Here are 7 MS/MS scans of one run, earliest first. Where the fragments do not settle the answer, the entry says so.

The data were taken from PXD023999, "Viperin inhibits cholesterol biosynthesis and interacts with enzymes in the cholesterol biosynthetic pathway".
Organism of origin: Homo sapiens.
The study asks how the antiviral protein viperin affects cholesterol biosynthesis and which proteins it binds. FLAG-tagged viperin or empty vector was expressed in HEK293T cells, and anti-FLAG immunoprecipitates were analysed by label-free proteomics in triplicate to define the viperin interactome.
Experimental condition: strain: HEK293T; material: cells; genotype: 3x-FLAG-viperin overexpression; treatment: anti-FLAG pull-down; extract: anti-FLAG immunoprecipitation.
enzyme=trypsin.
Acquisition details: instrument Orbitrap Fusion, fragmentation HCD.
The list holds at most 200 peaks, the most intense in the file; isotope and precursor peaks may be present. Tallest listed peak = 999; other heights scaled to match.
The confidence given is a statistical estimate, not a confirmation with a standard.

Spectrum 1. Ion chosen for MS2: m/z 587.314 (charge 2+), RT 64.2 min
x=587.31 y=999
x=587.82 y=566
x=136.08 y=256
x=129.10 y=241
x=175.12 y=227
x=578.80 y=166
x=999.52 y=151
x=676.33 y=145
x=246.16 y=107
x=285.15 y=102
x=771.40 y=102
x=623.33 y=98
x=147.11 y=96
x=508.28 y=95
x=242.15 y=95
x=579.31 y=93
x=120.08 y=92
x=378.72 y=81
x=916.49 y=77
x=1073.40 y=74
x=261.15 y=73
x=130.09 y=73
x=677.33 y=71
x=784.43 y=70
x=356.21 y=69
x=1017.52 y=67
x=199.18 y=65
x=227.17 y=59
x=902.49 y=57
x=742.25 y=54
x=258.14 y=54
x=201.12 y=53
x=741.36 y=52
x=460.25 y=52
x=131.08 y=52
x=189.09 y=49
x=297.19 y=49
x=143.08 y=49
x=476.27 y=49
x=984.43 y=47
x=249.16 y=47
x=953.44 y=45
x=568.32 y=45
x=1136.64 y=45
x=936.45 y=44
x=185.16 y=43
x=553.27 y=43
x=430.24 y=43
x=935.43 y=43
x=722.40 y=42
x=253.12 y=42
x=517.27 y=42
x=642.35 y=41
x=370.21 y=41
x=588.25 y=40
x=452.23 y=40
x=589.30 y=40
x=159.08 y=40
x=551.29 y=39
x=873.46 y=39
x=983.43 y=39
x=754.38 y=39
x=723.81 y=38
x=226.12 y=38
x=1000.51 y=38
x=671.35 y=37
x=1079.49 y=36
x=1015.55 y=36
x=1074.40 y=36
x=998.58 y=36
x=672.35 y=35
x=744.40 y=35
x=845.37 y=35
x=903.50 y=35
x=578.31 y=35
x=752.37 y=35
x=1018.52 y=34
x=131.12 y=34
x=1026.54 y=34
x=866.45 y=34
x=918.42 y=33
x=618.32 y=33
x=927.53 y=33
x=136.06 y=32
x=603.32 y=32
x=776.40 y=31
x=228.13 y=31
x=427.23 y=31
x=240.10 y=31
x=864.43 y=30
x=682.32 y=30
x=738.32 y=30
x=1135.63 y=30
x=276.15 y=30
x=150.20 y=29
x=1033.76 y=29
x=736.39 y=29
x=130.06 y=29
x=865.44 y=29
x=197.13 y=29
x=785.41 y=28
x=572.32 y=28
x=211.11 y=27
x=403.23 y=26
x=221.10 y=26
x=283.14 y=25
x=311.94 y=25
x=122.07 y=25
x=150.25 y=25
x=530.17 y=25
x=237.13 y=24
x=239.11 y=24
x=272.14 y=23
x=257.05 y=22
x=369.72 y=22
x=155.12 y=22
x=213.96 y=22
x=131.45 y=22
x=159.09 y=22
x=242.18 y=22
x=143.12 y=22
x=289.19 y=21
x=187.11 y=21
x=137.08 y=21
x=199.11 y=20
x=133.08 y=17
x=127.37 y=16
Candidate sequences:
- SAVGHVFSLEK, probability 85%
Explained intensity: 39%
Organism: Homo sapiens
Order not fixed by the main ion series: S1-A2, S8-L9
Interpreted peaks:
120.08  immonium F
129.10  y1-H2O+
130.09  y1-NH3+
131.08  a2+
147.11  y1+
159.08  b2+
228.13  internal AVG
258.14  b3+
276.15  y2+
430.24  y7++
452.23  b5+
476.27  y4+
508.28  y9++
551.29  b6+
578.31  precursor-H2O++
578.80  precursor-NH3++
579.31  precursor-NH3++ 13C
587.31  precursor++
587.82  precursor++ 13C
623.33  y5+
722.40  y6+
916.49  y8+
1015.55  y9+

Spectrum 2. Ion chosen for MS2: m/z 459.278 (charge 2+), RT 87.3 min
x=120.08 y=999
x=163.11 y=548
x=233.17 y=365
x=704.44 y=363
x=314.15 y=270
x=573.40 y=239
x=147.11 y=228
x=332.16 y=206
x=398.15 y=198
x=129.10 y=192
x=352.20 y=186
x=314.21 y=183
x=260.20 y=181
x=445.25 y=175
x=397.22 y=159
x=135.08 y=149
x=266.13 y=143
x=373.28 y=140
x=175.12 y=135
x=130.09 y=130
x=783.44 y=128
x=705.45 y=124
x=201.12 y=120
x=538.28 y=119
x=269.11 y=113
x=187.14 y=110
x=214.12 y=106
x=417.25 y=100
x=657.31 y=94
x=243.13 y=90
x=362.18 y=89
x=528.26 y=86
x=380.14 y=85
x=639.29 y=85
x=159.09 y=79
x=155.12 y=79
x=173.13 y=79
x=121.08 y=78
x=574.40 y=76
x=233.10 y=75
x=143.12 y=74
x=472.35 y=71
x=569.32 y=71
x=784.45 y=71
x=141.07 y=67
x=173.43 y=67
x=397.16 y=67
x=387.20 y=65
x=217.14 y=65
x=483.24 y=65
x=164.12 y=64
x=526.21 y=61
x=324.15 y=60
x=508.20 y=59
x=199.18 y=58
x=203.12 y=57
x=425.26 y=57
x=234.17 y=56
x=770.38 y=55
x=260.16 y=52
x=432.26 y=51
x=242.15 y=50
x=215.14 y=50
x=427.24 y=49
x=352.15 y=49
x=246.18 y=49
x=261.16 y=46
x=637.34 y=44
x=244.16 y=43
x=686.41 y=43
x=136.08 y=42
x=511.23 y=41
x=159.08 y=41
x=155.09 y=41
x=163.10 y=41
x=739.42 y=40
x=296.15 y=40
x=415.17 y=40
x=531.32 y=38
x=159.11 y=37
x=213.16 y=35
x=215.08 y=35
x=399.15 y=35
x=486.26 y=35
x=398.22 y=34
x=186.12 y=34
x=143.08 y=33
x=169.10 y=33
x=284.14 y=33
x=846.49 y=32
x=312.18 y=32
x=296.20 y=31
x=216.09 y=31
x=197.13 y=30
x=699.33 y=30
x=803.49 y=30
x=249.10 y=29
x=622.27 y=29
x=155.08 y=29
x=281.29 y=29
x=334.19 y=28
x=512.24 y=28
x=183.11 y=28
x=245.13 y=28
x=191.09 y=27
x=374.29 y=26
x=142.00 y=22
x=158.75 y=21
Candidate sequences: unknown

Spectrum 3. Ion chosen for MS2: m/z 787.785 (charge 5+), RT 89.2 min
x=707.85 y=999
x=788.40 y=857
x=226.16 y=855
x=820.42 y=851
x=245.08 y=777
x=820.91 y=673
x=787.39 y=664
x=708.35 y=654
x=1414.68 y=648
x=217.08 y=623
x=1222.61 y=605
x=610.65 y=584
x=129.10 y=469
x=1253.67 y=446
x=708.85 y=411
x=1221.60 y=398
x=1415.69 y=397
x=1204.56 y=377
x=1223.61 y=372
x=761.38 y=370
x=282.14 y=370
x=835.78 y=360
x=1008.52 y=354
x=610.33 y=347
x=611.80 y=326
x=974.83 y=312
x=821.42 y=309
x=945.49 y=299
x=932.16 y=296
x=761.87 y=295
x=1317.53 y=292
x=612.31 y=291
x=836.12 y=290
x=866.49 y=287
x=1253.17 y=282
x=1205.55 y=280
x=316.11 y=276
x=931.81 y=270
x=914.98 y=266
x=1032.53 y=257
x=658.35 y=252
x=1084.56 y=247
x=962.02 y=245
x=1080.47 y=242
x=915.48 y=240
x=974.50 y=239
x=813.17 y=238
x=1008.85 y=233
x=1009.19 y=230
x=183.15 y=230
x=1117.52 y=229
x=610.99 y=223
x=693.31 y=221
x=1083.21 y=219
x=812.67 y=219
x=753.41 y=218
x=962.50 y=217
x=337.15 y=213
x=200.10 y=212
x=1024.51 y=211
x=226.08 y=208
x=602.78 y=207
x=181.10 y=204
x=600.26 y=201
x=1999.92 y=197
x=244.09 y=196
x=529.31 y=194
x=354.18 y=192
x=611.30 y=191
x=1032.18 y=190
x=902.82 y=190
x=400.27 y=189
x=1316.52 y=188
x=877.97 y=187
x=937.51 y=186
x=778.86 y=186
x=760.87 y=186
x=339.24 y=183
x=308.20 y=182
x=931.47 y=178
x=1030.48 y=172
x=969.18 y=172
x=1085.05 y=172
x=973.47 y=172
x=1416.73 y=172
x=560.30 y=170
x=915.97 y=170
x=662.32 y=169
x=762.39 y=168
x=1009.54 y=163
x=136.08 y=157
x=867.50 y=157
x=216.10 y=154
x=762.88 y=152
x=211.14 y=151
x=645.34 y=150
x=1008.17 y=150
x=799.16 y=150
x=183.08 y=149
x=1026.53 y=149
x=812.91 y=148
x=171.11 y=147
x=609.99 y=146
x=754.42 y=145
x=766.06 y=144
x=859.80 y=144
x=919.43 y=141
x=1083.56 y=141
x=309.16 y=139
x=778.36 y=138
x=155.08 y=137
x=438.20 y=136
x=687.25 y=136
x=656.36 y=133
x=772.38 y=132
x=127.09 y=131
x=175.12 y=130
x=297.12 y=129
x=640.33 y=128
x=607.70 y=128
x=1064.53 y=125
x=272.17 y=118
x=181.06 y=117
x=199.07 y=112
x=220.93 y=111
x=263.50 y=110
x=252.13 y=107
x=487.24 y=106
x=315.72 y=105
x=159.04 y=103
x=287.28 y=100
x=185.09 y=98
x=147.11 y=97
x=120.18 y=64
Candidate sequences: none found

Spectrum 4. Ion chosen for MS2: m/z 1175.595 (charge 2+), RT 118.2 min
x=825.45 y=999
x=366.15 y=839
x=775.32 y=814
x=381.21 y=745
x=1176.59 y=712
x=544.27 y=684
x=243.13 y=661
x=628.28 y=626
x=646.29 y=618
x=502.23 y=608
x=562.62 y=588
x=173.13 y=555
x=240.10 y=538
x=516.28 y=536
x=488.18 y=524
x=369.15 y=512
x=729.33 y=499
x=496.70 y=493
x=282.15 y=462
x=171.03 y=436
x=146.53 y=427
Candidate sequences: unknown

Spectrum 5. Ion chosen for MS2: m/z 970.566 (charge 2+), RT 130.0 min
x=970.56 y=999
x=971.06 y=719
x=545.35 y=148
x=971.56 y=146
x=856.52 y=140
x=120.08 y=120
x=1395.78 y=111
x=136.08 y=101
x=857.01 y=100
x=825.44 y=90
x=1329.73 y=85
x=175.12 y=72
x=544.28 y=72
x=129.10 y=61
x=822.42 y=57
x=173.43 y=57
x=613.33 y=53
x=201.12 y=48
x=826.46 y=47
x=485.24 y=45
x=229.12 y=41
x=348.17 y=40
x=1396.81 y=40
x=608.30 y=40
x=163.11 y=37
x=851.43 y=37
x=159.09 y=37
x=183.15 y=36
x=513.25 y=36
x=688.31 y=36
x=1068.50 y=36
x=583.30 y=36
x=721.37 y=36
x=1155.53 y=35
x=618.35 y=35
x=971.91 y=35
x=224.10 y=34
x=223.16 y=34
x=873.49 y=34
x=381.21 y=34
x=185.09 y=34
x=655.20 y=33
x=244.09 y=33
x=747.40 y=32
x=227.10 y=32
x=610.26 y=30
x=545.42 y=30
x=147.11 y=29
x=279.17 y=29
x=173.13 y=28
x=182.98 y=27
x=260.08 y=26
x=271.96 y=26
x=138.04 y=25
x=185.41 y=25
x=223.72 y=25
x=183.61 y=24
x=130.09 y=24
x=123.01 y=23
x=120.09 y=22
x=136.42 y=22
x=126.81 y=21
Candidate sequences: no confident match

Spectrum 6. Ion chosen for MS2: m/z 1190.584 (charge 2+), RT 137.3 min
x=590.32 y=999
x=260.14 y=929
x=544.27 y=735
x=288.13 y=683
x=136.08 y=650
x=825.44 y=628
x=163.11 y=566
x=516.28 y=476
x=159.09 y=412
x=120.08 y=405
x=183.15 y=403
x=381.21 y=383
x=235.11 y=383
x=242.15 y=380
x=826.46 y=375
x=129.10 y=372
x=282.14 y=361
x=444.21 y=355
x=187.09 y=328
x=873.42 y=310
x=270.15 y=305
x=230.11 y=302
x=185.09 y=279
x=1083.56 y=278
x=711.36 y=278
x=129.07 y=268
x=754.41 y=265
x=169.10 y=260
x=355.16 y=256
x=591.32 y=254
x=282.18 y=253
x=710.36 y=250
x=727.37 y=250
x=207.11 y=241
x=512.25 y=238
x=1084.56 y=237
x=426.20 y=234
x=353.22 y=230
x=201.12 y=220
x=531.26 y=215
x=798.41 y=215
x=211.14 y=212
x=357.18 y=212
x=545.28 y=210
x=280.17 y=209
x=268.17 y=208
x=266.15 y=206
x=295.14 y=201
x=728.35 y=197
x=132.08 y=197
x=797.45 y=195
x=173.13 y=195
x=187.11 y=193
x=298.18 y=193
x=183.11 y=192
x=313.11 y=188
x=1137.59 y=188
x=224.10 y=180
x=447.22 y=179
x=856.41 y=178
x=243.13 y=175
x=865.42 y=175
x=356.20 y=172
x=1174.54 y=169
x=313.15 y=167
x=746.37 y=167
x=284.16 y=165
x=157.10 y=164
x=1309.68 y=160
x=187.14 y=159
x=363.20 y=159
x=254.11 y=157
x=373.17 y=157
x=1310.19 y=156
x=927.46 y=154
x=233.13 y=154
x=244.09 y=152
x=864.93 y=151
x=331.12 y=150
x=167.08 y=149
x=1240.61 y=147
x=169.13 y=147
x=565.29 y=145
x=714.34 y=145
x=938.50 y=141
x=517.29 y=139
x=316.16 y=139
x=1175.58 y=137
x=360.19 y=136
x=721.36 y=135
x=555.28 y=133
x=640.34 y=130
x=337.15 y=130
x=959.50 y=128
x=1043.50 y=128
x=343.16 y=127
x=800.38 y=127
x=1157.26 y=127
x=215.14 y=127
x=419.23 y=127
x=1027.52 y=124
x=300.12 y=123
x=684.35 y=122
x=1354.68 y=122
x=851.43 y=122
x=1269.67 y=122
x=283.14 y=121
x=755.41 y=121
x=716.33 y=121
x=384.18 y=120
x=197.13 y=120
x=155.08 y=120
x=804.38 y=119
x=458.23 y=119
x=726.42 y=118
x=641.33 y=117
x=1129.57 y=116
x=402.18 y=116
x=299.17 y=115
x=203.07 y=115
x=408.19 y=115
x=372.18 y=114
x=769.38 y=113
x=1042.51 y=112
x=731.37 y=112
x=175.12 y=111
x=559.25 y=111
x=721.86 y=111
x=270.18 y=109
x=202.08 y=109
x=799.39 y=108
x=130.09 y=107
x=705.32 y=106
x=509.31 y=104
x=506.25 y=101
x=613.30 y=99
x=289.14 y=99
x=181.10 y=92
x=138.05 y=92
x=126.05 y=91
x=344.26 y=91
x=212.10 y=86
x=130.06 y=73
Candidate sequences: unassigned

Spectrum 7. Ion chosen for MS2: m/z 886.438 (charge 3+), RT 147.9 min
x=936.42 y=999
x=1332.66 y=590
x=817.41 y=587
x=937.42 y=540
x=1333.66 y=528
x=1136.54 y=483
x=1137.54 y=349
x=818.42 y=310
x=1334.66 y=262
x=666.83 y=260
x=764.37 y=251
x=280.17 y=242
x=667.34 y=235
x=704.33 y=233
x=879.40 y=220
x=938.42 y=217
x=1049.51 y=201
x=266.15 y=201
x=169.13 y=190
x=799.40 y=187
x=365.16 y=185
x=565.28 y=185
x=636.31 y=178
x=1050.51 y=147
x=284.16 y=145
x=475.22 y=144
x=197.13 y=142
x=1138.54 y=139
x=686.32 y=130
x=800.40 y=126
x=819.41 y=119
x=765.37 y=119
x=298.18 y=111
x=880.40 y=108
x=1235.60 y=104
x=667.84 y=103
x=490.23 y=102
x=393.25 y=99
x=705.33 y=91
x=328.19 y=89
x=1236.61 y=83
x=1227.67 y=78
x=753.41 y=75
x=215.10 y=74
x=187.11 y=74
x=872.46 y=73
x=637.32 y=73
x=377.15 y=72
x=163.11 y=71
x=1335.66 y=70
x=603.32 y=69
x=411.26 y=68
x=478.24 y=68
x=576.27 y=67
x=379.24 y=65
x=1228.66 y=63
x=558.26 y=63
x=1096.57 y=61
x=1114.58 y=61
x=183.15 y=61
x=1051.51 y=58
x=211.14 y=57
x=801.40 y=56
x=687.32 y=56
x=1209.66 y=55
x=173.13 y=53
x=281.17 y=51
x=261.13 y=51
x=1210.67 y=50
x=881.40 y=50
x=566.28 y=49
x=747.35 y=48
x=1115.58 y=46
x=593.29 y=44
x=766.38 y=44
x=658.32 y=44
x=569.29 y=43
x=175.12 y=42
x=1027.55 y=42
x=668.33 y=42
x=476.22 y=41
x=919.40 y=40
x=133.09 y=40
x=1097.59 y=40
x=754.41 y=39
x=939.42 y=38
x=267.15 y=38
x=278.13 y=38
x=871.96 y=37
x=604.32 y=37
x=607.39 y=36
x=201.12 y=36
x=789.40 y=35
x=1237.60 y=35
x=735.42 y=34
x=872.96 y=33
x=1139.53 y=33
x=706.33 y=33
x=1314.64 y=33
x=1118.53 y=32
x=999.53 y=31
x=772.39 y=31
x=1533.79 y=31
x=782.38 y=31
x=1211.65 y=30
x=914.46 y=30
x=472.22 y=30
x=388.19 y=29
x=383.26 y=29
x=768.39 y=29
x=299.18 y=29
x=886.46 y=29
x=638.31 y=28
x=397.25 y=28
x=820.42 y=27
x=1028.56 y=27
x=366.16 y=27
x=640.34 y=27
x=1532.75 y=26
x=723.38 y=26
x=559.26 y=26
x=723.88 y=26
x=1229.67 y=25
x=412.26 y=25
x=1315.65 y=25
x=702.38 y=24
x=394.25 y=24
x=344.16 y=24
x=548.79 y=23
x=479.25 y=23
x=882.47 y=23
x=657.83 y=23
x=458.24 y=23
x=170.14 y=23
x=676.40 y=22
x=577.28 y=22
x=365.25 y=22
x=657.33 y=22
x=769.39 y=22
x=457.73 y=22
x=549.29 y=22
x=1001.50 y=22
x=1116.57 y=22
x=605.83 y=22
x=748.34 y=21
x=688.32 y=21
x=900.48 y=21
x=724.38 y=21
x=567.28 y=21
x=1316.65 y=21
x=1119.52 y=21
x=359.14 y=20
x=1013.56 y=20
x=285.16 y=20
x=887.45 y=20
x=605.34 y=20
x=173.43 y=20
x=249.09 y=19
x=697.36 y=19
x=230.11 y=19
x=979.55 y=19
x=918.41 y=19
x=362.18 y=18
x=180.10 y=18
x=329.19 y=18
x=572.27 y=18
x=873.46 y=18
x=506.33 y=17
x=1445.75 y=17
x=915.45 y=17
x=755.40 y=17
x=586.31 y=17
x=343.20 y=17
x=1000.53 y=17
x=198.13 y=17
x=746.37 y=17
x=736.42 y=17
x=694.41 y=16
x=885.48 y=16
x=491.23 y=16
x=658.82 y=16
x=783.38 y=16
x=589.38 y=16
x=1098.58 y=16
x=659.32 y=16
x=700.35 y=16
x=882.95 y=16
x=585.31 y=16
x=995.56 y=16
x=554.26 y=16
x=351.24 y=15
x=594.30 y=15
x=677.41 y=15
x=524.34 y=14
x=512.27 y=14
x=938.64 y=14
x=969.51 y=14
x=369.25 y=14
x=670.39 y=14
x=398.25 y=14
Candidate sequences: unidentified